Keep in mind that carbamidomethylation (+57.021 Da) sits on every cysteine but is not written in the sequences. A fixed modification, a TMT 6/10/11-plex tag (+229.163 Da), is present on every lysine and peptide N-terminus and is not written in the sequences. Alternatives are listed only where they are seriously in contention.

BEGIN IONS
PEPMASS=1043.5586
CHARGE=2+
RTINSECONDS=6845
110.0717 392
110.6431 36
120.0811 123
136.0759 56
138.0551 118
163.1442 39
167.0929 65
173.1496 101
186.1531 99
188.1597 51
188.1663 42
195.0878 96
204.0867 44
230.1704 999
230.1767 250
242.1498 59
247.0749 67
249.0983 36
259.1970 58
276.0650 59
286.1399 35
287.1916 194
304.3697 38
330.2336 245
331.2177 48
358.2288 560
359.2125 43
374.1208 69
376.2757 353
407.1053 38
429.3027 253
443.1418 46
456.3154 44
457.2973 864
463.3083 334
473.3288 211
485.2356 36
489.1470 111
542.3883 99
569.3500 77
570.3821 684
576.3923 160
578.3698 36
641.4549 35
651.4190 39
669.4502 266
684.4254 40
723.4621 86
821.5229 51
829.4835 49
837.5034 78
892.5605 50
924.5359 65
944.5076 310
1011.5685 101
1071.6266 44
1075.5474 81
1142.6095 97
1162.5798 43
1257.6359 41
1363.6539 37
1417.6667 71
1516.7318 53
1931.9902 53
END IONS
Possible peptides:
1) GAVLVCDMSSNFLSK (near certain)
Modified residues: only the fixed ones
Explained intensity: 72%
Source protein: Phosphoserine aminotransferase (PSAT1, Q9Y617)
Position in protein: 170-184
Species: Homo sapiens
Precursor neutral mass: 2085.103 Da
Order not fixed by the main ion series: none
Matched peaks: 120.0811 is immonium F; 230.1704 is whole tag; 247.0749 is int(DM); 259.1970 is a(1); 276.0650 is int(CD); 287.1916 is b(1); 330.2336 is a(2); 358.2288 is b(2); 376.2757 is y(1); 407.1053 is int(CDM); 429.3027 is a(3); 457.2973 is b(3); 463.3083 is y(2); 542.3883 is a(4); 570.3821 is b(4); 576.3923 is y(3); 641.4549 is a(5); 669.4502 is b(5); 723.4621 is y(4); 829.4835 is b(6); 837.5034 is y(5); 924.5359 is y(6); 944.5076 is b(7); 1011.5685 is y(7); 1075.5474 is b(8); 1142.6095 is y(8); 1162.5798 is b(9); 1257.6359 is y(9); 1363.6539 is b(11); 1417.6667 is y(10); 1516.7318 is y(11)

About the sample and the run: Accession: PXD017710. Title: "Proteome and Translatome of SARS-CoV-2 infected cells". Species of origin: Homo sapiens. The sample: run type: fraction series; material: cells; fraction: 7. For digestion, trypsin was used. For these measurements the instrument was Q Exactive HF and fragmentation was done by HCD.